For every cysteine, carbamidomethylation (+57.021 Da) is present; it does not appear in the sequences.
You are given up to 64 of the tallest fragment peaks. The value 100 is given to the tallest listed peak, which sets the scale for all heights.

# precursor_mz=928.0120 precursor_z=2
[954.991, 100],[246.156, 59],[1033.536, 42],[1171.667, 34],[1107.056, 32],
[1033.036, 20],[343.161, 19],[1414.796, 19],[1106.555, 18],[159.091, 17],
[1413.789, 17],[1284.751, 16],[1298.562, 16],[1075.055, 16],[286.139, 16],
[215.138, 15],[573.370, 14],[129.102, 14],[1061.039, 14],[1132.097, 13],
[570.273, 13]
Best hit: GDLGVEIGDAELIGIQKK (90%)
Mods: none
Error: -0.2 ppm
Intensity explained: 28%
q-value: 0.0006
Stretches of unproven order: G1-L3, G8-I13, G14-K18
Fragment ions: y1-H2O (129.102) | b3 (286.139) | b4 (343.161) | y5 (573.370) | y11 (1171.667) | y12 (1284.751) | y13 (1413.789) | y13 M+1 (1414.796)

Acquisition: Sample details: material: biological traces on historical clothing; extract: SDS-PAGE single band, trypsin digest. Protease for the digest: trypsin. Mass spectrometer: Orbitrap Astral.